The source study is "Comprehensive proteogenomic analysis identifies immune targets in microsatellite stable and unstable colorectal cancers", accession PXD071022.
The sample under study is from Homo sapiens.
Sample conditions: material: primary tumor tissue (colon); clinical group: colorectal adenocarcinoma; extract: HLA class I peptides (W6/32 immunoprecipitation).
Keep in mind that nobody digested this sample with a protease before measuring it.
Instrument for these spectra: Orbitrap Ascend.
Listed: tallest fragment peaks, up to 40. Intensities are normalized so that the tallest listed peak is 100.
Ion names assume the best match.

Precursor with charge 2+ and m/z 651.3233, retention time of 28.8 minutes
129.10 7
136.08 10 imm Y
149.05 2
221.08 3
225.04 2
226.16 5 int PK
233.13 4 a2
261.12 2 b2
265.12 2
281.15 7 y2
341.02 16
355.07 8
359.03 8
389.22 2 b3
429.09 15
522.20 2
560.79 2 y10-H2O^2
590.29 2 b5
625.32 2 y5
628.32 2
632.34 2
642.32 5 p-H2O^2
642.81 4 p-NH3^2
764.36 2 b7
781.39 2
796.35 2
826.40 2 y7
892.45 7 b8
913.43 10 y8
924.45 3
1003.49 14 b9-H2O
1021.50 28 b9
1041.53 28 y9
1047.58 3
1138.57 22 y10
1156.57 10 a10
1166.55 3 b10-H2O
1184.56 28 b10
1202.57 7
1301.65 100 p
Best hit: YPKSNSSKEYV
Reliability: near certain
Mods: none
Explained intensity: 78%
Source protein: Claudin-7 (CLDN7, O95471)
Location: 201-211
Organism: Homo sapiens
Residues the ladder does not order: none